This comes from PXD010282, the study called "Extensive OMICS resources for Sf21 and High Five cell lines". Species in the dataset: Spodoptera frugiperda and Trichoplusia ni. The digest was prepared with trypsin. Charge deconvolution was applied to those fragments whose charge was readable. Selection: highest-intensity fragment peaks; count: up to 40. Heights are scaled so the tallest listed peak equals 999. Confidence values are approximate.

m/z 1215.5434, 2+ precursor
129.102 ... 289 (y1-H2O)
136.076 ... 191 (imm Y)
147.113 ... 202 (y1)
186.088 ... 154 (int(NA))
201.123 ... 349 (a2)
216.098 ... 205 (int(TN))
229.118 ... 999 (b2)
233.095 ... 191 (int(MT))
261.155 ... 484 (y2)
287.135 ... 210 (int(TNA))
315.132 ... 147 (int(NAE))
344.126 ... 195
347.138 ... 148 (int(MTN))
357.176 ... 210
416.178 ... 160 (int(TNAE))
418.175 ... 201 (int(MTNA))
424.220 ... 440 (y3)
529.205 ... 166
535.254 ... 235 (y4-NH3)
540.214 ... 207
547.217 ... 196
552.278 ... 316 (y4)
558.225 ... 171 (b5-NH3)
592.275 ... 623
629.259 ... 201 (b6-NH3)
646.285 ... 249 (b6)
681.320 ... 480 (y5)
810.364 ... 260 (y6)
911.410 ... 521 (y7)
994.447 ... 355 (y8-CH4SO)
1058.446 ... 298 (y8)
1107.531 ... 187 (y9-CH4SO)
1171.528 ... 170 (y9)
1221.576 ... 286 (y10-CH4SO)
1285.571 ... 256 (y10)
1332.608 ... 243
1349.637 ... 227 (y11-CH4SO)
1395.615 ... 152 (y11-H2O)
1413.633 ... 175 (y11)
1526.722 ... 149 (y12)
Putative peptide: VEMTNAEEIQNLM(ox)TEEQYNK
Posterior probability: 99%
Other possibilities: -
PTMs: oxidation on M13
Formula: C100H160N26O40S2
Precursor mass error: -0.2 ppm
Backbone bonds with an ion: 14 of 19
Measured neutral mass: 2429.072 Da
Order not shown by the fragments: V1-E2, M3-A6